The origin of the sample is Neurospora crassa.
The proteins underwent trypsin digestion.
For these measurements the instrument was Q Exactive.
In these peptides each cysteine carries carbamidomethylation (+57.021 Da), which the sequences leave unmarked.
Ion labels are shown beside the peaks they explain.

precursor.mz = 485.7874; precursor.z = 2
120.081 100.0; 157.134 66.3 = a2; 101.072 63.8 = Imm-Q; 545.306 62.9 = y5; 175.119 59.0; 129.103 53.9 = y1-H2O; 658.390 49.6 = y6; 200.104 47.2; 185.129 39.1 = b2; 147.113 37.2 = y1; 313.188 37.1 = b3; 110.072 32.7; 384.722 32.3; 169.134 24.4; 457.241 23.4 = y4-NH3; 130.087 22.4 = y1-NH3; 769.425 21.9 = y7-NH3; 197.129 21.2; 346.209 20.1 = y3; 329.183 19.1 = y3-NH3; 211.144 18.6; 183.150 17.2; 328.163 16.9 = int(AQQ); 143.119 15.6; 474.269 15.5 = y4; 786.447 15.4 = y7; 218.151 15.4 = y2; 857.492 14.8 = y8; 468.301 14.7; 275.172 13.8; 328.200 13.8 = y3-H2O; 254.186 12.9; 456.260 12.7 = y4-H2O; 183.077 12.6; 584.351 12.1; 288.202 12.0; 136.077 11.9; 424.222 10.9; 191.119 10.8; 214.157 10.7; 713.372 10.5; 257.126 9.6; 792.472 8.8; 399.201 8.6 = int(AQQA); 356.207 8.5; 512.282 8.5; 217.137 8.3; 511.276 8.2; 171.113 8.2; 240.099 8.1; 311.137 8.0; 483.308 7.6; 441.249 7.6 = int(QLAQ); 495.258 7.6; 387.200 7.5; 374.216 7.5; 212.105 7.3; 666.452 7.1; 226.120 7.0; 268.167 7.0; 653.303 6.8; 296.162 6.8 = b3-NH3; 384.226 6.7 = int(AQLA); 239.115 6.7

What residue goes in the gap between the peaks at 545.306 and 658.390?
Spacing 113.084 -> leucine or isoleucine (L/I), residue mass 113.084.

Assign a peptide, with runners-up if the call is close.
LAQLAQQAK
Reliability: 0.99
Runners-up: -